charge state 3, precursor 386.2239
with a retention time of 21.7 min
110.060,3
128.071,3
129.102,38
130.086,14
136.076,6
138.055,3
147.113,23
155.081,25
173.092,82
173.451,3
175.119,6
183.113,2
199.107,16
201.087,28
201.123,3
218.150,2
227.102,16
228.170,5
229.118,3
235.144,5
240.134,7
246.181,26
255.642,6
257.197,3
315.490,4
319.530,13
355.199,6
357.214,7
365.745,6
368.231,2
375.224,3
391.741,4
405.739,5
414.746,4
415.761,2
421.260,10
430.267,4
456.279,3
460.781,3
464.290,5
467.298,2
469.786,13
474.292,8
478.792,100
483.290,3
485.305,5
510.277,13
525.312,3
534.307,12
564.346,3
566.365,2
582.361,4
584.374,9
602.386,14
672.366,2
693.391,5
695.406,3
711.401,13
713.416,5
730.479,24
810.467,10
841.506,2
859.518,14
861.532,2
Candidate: AEPEKKVEVK
ID confidence: near certain, 99%
PTMs: none
Chemical formula: C51H89N13O17
Calculated monoisotopic mass: 1155.6499 Da
Mass error: -0.1 ppm
Species: Enterocloster hominis
Measured neutral mass: 1155.650 Da
Order taken from the database: A1-E2
Labelled peaks: 129.102 (y1-H2O), 130.086 (y1-NH3), 147.113 (y1), 173.092 (a2), 199.107 (internal-EP-CO), 201.087 (b2), 201.123 (internal-VE-CO), 227.102 (internal-EP), 228.170 (y2-H2O), 229.118 (internal-VE), 246.181 (y2), 257.197 (internal-KK), 319.530 (y8 3+), 355.199 (internal-PEK), 357.214 (y3-H2O), 365.745 (y6 2+), 375.224 (y3), 421.260 (y7-H2O 2+), 430.267 (y7 2+), 456.279 (y4-H2O), 469.786 (y8-H2O 2+), 474.292 (y4), 478.792 (y8 2+), 483.290 (internal-PEKK), 485.305 (internal-EKKV), 534.307 (y9-H2O 2+), 582.361 (internal-PEKKV), 584.374 (y5-H2O), 602.386 (y5), 711.401 (internal-PEKKVE), 730.479 (y6), 841.506 (y7-H2O), 859.518 (y7)

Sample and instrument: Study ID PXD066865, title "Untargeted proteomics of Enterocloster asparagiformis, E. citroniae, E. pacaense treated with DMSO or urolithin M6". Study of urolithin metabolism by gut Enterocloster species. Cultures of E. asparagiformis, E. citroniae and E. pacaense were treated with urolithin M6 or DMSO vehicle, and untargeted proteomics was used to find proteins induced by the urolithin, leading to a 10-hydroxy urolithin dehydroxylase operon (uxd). The peptides come from proteins digested with trypsin. MS instrument: Orbitrap Fusion.